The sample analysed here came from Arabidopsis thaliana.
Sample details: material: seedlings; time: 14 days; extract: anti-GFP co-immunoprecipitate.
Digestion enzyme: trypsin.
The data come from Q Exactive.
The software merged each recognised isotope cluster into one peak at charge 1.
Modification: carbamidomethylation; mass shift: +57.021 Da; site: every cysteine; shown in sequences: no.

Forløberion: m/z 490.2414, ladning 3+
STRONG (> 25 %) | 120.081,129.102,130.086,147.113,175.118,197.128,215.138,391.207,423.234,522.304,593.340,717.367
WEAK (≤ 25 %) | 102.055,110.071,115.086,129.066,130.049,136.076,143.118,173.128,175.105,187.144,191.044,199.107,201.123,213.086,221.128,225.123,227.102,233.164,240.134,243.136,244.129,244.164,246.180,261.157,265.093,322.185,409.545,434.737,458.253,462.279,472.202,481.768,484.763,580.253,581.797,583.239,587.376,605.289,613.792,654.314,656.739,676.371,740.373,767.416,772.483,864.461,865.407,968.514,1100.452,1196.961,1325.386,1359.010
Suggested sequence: ELDDQKM[Oxidation]AVTFR, firm, 99%
PTMs: oxidation on M7 | Formula: C62H101N17O22S | Calculated mass: 1467.7028 Da | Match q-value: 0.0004 | Observed mass: 1467.702 Da | Order not shown by the fragments: E1-L2, D3-Q5
Fragment assignments:
423.234: y(3)
215.138: a(2)
120.081: F immonium
175.118: y(1)
593.340: y(5)
522.304: y(4)
676.371: y(6)-CH4SO
102.055: a(1)
225.123: b(2)-H2O
434.737: y(7)^2
613.792: y(10)^2
740.373: y(6)
322.185: y(2)
472.202: LDDQ internal
583.239: b(5)-H2O
581.797: y(10)-CH4SO^2
243.136: b(2)